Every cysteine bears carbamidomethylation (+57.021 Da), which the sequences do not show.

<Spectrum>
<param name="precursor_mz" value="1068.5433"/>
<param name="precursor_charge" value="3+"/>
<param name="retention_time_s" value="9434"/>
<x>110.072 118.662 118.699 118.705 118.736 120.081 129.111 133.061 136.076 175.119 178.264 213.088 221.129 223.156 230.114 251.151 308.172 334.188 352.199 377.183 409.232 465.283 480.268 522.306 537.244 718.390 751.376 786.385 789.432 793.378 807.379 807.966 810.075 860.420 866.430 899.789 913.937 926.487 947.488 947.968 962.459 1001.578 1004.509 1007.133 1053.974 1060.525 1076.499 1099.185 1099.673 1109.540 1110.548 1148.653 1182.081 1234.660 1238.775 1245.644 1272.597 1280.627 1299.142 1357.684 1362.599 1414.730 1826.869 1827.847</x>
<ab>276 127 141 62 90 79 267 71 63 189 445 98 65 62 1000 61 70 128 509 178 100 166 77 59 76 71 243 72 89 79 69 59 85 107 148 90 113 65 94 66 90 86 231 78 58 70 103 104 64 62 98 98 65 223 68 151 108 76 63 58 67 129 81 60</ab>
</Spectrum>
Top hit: LTHIGNDPFNYHGFVNPPVVHASTVLFPN
P(correct): 0.99
Runners-up: none
Mods: none
Molecular formula: C150H215N39O40
Mass error: +2.9 ppm
Share of listed intensity explained: 46%
Cleavages seen: 14 of 28
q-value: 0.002
Protein match: Cystathionine beta-lyase protein (metC, Q2K901)
Labelled peaks: 133.061: y1; 230.114: y2; 377.183: y3; 352.199: b3; 465.283: b4; 522.306: b5; 751.376: b7; 1109.540: b10; 1272.597: b11; 807.379: b14^2+; 1826.869: b16; 913.937: b16^2+; 962.459: b17^2+; 1060.525: b19^2+; 1357.684: b25^2+; 213.088: y2-NH3; 334.188: b3-H2O; 1299.142: b24-H2O^2+; 223.156: int. HI-CO; 251.151: int. HI; 308.172: int. HIG; 110.072: Imm-H; 120.081: Imm-F; 136.076: Imm-Y

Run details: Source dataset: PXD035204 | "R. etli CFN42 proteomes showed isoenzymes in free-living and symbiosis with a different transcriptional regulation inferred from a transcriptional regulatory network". Sampled organism(s): Rhizobium etli CFN 42. Conditions of this sample: strain: CFN42; material: free-living cells; setting: free-living culture; time: 6 h growth; medium: minimal medium with ammonium chloride and succinate. For digestion, trypsin was used. How were the spectra acquired? On LTQ, using HCD.